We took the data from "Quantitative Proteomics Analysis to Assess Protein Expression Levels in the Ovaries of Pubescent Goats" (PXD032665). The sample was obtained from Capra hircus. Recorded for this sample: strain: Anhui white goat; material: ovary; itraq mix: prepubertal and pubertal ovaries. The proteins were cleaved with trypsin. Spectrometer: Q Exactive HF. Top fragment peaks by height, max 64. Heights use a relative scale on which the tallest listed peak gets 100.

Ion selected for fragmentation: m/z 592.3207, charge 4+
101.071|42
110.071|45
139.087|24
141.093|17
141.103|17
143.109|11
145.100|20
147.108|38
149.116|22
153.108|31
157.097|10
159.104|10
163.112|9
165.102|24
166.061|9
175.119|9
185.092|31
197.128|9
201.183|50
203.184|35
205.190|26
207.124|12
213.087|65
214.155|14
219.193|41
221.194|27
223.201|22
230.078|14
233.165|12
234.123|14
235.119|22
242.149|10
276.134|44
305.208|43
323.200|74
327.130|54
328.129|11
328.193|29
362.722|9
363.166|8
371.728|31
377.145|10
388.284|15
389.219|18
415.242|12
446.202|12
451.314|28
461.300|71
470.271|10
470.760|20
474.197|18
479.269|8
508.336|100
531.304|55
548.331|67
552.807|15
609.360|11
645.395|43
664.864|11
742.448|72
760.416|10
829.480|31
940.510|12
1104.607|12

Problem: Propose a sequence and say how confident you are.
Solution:
  DK(itraq8)PDNFQLFQSPHGK(itraq8) - 0.99

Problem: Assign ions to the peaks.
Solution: 451.314 -> y1+, 508.336 -> y2+, 742.448 -> y4+, 371.728 -> y4++, 829.480 -> y5+, 415.242 -> y5++, 479.269 -> y6++, 1104.607 -> y7+, 552.807 -> y7++, 609.360 -> y8++, 548.331 -> b2+, 645.395 -> b3+, 323.200 -> b3++, 760.416 -> b4+, 940.510 -> y6-NH3+, 470.271 -> y6-H2O++, 470.760 -> y6-NH3++, 664.864 -> y9-NH3++, 531.304 -> b2-NH3+, 327.130 -> internal PDN, 363.166 -> internal FQS, 377.145 -> internal DNF, 389.219 -> internal FQL, 474.197 -> internal PDNF, 101.071 -> immonium Q, 110.071 -> immonium H